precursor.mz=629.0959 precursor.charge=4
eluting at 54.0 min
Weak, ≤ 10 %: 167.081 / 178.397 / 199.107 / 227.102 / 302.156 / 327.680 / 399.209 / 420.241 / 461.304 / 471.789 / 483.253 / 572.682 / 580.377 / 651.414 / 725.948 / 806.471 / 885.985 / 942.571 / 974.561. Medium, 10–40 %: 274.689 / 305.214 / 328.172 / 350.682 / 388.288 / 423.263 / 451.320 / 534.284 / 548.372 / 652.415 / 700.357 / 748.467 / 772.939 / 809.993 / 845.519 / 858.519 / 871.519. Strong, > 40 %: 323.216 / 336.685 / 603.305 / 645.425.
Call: (tmtpro)-DNS(ph)PPPAFK(tmtpro)PEPPK(tmtpro) (confidence 99%)
Elemental formula: C94[13C]21H181N20[15N]6O33P | Error: -0.1 ppm | Matched intensity: 71% | Backbone bonds with an ion: 10 of 13 | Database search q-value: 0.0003 | Protein match: Tight junction protein 2 (TJP2, Q9UDY2) | Protein's organism: Homo sapiens | Observed mass: 2512.354 Da
Assigned peaks:
  199.107 int(PE-CO)
  227.102 int(PE)
  274.689 y2++
  305.214 intact tag
  323.216 y3++
  420.241 b1+
  451.320 y1+
  534.284 b2+
  548.372 y2+
  572.682 y10+++
  580.377 int(FK(tmtpro))
  603.305 b3-H3PO4+
  645.425 y3+
  651.414 int(AFK(tmtpro))
  652.415 y6++
  700.357 b4-H3PO4+
  725.948 y7++
  748.467 int(PAFK(tmtpro))
  772.939 b9-H3PO4++
  806.471 int(FK(tmtpro)PE)
  809.993 y9++
  845.519 int(PPAFK(tmtpro))
  858.519 y10++
  871.519 y5+
  885.985 b11-H3PO4++
  942.571 int(PPPAFK(tmtpro))
  974.561 int(PAFK(tmtpro)PE)

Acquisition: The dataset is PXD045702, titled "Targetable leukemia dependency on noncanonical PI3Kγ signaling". Sample species: Homo sapiens. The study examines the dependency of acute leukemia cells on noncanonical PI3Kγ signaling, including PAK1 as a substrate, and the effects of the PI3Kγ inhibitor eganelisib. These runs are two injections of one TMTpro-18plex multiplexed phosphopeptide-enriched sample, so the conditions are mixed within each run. Experimental condition: extract: phosphopeptide enrichment (Fe-NTA). Protease for the digest: trypsin. Mass spectrometer: Orbitrap Fusion Lumos. Fragmentation method: HCD.